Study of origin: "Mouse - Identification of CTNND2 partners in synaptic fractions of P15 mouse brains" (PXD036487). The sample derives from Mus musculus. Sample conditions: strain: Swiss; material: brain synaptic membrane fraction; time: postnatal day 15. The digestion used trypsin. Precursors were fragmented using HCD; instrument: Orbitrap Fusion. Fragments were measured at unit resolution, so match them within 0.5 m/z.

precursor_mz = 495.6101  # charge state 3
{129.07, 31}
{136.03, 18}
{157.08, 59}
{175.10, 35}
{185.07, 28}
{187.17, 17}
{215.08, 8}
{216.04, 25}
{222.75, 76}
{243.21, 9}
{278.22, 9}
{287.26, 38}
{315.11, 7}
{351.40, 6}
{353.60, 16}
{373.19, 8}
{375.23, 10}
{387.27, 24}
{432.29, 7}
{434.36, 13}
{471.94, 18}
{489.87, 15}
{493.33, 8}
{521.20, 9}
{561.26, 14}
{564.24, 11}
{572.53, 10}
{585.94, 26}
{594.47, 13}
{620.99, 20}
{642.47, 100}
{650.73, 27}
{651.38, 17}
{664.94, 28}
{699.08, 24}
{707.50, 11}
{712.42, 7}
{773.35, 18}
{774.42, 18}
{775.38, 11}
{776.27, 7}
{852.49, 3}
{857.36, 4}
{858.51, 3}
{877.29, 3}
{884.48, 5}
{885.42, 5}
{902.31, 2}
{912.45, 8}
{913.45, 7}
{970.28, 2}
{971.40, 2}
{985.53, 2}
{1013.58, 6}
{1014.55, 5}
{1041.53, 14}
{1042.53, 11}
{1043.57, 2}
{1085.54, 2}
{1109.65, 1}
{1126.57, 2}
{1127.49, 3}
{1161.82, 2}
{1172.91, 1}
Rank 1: ALLEREAEEIRR
Certainty: 99%
Chemical formula: C62H109N21O21 | Theoretical neutral mass: 1483.8107 Da | Mass error: -1.5 ppm | Bond coverage: 9 of 11 | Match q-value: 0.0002 | Neutral mass: 1483.808 Da
Assigned peaks: 157.08: a2 or y1-H2O; 175.10: y1; 185.07: b2; 222.75: y3^2+; 287.26: y4^2+; 353.60: y8^3+; 387.27: y6^2+; 434.36: y10^3+; 471.94: y11^3+; 489.87: precursor-H2O^3+; 594.47: y9^2+; 650.73: y10^2+; 707.50: y11^2+; 712.42: b6; 773.35: y6; 885.42: y7-NH3; 902.31: y7; 912.45: b8; 1041.53: b9; 1042.53: b9 13C